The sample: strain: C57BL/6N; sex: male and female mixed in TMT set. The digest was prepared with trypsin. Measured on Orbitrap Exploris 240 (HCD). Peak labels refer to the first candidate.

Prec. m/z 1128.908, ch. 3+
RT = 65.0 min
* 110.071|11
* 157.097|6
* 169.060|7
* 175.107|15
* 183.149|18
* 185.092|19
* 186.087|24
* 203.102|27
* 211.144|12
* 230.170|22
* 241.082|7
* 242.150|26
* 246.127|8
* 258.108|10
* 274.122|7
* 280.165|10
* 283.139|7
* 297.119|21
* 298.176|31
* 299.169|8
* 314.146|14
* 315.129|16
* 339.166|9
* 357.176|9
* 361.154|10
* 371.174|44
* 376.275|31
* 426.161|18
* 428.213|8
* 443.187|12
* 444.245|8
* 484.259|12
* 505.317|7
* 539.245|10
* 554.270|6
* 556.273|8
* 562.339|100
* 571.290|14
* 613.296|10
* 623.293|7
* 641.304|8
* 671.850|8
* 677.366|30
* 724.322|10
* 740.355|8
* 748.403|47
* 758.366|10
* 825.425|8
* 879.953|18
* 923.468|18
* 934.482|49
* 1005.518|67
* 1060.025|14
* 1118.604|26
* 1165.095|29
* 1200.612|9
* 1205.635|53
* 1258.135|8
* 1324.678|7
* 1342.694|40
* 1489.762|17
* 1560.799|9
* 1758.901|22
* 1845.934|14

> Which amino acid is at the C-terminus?
It is lysine (K).

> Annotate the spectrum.
ion	m/z
y3	562.339
y7	1005.518
y9	1205.635
y6	934.482
y5	748.403
internal PIC[Carbamidomethyl]	371.174
y10	1342.694
b3-18	298.176
y1	376.275
y4	677.366
y19^2	1165.095
b2	203.102
y8	1118.604
internal IQ	242.150
internal QG	186.087
whole tag	230.170
y14	1758.901
internal GQE-18	297.119
b2-18	185.092
y15^2	923.468
internal PI-28	183.149
y14^2	879.953
y11	1489.762
internal GQE	315.129
a2	175.107
internal PIC[Carbamidomethyl]IS	571.290
y17^2	1060.025
y15	1845.934
internal QGQ	314.146
internal QGQE	443.187
internal PIC[Carbamidomethyl]I	484.259
internal PI	211.144
H immonium	110.071
internal QE	258.108
b7	758.366
internal C[Carbamidomethyl]IS	361.154
y12	1560.799
internal EIN-18	339.166
y20^2	1200.612
internal EIN	357.176
b4	444.245
internal GQEI	428.213
b7-18	740.355
internal IQG	299.169
y10^2	671.850
internal PTAFHS	641.304
internal IC[Carbamidomethyl]-28	246.127
y10-18	1324.678
internal IC[Carbamidomethyl]	274.122
internal NAP	283.139
y2	505.317
internal PTAFH	554.270

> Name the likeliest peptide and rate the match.
#1 TTIQGQEINAPIC[Carbamidomethyl]ISPTAFHSIAWADGEK[TMT6plex] 99%

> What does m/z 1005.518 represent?
m/z 1005.518 is y7: the last 7 residues (AWADGEK), charge 1+.

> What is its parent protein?
2-Hydroxyacid oxidase 2 (Hao2, Q9NYQ2), residues 62 to 90.

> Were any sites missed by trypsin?
No missed cleavages.

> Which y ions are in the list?
y1, y2, y3, y4, y5, y6, y7, y8, y9, y10, y11, y12, y14, y15, y17, y19 and y20.